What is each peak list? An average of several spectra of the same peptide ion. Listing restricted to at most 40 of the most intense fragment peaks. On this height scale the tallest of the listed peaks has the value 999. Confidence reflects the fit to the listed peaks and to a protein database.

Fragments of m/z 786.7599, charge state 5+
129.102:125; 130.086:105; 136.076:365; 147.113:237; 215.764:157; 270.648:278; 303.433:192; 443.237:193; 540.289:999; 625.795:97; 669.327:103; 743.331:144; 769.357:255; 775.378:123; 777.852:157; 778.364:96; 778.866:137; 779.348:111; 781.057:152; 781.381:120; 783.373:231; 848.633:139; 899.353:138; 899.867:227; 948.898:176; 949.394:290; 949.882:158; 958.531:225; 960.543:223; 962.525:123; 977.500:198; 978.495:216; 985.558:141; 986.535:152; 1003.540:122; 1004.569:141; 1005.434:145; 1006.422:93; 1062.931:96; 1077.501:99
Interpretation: TREGNDFYHEMTDSNVIDKVSLVYGQM[Oxidation]N[Deamidated]EPPGNR (confidence 0.35) or TREGN[Deamidated]DFYHEMTDSNVIDKVSLVYGQM[Oxidation]NEPPGNR (confidence 0.15) or TREGNDFYHEMTDSN[Deamidated]VIDKVSLVYGQM[Oxidation]NEPPGNR (confidence 0.10) or other (confidence 0.40)
Localization is not certain.
Peaks accounted for for the leading candidate:
540.289 → y5
136.076 → imm. Y
949.394 → b16^2 M+1
270.648 → y5^2
783.373 → prec-NH3^5
899.867 → b15^2 M+1
443.237 → y4
948.898 → b16^2
949.882 → b16^2 M+2
1005.434 → b17^2
899.353 → b15^2
669.327 → y6
1062.931 → b18^2

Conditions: The sample material stems from Escherichia coli. The peptide ions were fragmented by HCD.